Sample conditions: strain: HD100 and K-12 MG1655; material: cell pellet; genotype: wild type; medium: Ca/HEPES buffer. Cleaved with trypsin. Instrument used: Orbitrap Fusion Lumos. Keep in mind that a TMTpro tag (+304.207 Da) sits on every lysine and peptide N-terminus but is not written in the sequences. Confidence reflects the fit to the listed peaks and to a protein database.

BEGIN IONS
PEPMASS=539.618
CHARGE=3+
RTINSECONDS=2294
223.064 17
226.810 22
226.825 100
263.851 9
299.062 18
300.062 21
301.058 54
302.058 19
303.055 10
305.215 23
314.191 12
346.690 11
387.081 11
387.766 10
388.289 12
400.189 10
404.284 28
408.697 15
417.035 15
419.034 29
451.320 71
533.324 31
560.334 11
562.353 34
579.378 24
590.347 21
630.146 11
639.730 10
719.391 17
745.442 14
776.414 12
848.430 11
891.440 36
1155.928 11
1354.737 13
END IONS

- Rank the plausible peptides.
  {"VEGEGDM[Oxidation]QK": "99%"}

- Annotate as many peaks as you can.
  m/z 451.320: y1 +K
m/z 579.378: y2 +Q
m/z 404.284: b1 +V
m/z 533.324: b2 +E
m/z 590.347: b3 +G
m/z 719.391: b4 +E
m/z 776.414: b5 +G
m/z 891.440: b6 +D
m/z 562.353: a3
m/z 305.215: intact tag